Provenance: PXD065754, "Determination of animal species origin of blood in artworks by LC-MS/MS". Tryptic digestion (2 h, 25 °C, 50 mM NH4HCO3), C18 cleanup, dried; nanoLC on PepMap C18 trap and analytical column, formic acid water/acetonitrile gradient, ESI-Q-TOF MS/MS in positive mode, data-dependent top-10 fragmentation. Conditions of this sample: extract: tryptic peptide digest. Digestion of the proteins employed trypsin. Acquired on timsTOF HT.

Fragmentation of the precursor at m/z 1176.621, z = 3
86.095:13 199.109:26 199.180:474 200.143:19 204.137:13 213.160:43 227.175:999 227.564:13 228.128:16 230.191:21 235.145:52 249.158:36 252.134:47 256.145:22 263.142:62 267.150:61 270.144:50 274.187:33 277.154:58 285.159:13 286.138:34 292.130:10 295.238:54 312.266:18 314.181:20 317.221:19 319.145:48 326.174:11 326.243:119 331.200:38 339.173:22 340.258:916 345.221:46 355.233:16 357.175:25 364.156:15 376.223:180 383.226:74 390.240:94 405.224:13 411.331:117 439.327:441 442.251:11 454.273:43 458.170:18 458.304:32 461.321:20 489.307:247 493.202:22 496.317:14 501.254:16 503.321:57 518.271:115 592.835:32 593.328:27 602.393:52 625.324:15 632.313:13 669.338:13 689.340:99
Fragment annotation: 86.095 = imm(L/I) | 199.109 = PT internal | 199.180 = a2 | 213.160 = IV internal | 227.175 = b2 | 252.134 = PTA-H2O internal | 270.144 = PTA internal | 274.187 = y2 | 286.138 = SPT internal | 292.130 = SFG internal | 312.266 = a3 | 326.243 = LIV internal | 340.258 = b3 | 355.233 = AILG internal | 357.175 = SPTA internal | 376.223 = IVY internal | 383.226 = PTAI internal | 411.331 = a4 | 439.327 = b4 | 454.273 = y4-CH4SO | 489.307 = LIVY internal | 501.254 = y4-NH3 | 518.271 = y4 | 592.835 = y11++ | 602.393 = b5 | 632.313 = y5 | 689.340 = y6
ID: LLIVYPWTQRFFSSFGNLSSPTAILGNPM[+15.9949]VR
Estimated confidence: 85%
PTMs: oxidation on M29; Calculated mass: 3526.8435 Da; Share of listed intensity explained: 81%; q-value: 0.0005; Precursor neutral mass: 3526.841 Da; Stretches of unproven order: P6-S20, P21-L25, P28-M29, V30-R31